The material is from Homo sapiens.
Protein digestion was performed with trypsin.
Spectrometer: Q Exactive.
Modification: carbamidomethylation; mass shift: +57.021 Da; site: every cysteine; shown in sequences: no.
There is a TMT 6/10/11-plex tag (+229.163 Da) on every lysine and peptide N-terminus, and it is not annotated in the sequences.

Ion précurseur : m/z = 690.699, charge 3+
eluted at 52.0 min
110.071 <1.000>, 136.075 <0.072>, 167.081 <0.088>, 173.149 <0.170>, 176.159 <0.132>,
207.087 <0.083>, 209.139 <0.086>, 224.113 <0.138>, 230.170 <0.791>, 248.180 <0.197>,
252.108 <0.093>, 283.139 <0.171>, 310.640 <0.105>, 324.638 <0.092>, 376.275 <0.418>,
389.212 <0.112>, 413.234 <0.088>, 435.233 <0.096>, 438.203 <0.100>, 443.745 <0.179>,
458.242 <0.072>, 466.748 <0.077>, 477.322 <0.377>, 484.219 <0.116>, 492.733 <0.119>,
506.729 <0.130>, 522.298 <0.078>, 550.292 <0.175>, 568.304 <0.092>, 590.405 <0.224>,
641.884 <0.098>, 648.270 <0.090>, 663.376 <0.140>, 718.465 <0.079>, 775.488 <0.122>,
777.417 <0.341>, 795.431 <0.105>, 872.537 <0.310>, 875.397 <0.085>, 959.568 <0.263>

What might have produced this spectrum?
1. S(+79.97)NHLNHVSPGQLTK [99%]

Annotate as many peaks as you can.
y1	376.28
y2	477.32
y3	590.41
y4	718.47
y5	775.49
y6	872.54
y7	959.57
b3	648.27
b3²⁺	324.64
b5	875.40
b5²⁺	438.20
b6²⁺	506.73
b2-H3PO4	413.23
b3-H3PO4	550.29
b4-H3PO4	663.38
b5-H3PO4	777.42
b5-H3PO4²⁺	389.21
NH-CO internal	224.11
NH internal	252.11
PGQ internal	283.14
imm H	110.07
intact tag	230.17

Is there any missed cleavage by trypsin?
No, none.

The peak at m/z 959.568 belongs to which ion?
The peak at m/z 959.568 is assigned to y7, which represents the last 7 residues (SPGQLTK), charge 1+.

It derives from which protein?
Cyclin-Y-like protein 1 (CCNYL1, Q8N7R7), residues 105 to 118.